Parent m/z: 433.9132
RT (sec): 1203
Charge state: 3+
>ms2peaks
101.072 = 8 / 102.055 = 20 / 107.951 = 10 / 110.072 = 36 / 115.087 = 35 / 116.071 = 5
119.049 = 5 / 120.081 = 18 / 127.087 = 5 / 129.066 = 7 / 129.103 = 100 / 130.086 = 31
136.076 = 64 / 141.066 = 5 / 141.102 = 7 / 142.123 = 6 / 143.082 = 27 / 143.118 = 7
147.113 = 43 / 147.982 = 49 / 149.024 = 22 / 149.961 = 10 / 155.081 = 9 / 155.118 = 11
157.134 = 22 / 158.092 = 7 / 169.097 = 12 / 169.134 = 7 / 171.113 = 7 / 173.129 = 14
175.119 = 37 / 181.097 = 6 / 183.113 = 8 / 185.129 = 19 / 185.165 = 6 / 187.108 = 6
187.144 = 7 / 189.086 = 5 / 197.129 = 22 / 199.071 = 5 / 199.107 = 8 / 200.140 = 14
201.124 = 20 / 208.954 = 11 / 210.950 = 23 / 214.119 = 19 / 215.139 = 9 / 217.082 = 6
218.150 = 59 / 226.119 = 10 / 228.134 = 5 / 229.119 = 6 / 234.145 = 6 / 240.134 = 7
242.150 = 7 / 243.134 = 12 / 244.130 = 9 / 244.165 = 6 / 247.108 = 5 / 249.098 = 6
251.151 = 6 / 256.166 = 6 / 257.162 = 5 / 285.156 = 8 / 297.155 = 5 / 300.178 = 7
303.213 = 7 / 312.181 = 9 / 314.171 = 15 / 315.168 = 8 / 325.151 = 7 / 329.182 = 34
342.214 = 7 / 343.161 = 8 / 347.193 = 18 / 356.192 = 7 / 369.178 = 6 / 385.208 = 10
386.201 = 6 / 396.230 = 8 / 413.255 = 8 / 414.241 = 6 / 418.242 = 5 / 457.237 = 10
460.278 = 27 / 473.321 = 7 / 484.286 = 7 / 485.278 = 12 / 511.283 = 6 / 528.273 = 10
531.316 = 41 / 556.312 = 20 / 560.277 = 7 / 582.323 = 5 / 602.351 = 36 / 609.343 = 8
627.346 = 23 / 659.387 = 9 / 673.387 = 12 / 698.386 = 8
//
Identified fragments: y1-H2O = 129.103, y1-NH3 = 130.086, y1 = 147.113, a2 = 187.108, b4-NH3 2+ = 199.107, y2-H2O = 200.140, y2-NH3 = 201.124, internal-AAA = 214.119, y2 = 218.150, internal-AAL = 256.166, internal-AAAA = 285.156, internal-ALQ[+0.9840] = 314.171, internal-DKA = 315.168, y3-H2O = 329.182, internal-KAAA = 342.214, y3 = 347.193, b9 2+ = 385.208, internal-DKAA = 386.201, b4-H2O = 396.230, b4 = 414.241, y4 = 460.278, b5 = 485.278, y5 = 531.316, b6 = 556.312, y6 = 602.351, b7-H2O = 609.343, b7 = 627.346, y7 = 673.387, b8 = 698.386
Sequence: VDKAAAAAAALQ[+0.9840]AK
Assignment confidence: 99%
Modifications: deamidation on Q12
Elemental formula: C56H98N16O19
Monoisotopic mass: 1298.7194 Da
Precursor error: -1.3 ppm
Protein match: Large ribosomal subunit protein uL4 (RPL4, P36578)
Organism: Homo sapiens
Precursor neutral mass: 1298.718 Da
Residues whose order the peaks leave open: V1-A4

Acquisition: Sample source (organism): Homo sapiens. Conditions of this sample: strain: primary human umbilical vein endothelial cells (HUVEC); material: cells; extract: nuclear protein fraction; treatment: untreated control; method: Q Exactive, data-dependent label-free. The proteins were cleaved with trypsin. Fragmentation | HCD.